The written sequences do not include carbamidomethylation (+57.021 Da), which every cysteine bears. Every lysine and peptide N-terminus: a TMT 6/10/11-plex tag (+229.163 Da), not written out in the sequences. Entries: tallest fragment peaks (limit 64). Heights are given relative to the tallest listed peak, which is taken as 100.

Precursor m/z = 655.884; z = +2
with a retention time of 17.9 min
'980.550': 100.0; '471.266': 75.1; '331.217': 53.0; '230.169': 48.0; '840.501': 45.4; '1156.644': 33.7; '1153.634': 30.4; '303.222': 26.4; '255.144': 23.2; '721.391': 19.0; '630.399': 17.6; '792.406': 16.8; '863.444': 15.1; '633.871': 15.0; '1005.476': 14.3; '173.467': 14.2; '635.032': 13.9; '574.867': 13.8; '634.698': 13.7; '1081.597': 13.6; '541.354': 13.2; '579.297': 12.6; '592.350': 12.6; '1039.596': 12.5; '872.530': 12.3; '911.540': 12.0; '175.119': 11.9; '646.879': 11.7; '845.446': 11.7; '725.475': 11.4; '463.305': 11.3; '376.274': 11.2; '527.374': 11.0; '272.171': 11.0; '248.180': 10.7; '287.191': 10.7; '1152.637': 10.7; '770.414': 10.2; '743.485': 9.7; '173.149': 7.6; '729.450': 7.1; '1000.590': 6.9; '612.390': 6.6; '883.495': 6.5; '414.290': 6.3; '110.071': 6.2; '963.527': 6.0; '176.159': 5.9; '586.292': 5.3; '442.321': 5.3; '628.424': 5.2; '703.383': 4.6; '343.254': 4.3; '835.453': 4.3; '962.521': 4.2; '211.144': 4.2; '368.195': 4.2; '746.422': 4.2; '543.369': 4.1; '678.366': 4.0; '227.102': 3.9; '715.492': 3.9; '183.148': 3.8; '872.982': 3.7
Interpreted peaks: 175.12 -> y1+ +R; 272.17 -> y2+ +P; 471.27 -> y4+ +AQ; 586.29 -> y5+ +D; 770.41 -> y7+ +LA; 883.50 -> y8+ +L; 980.55 -> y9+ +P; 331.22 -> b1+ +T; 541.35 -> b3+ +PL; 725.48 -> b5+ +LA; 840.50 -> b6+ +D; 911.54 -> b7+ +A; 1039.60 -> b8+ +Q; 255.14 -> y2-NH3+; 963.53 -> y9-NH3+; 303.22 -> a1+; 646.88 -> precursor-H2O++; 183.15 -> PL-CO internal; 211.14 -> PL internal; 230.17 -> whole tag
Putative peptide: TPLLADAQPR
Probability: 99%
Elemental formula: C55[13C]4H100N15[15N]O17; Monoisotopic mass: 1309.7557 Da; Source protein: Alkaline phosphatase (CTHT_0027060, G0S6W0); Residues: 588-597; Taxon: Chaetomium thermophilum; Order not shown by the fragments: L4-A5

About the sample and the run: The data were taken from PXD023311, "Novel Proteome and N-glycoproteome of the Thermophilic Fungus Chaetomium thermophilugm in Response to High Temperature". The sample is from Thermochaetoides thermophila. Recorded for this sample: strain: CGMCC 3.17990; material: mycelium; medium: CCM medium; time: 3 days growth; temperature: 30, 50 and 55 °C mixed in one TMT set; fraction: 8. For digestion, trypsin was used. Acquired on Q Exactive Plus with HCD.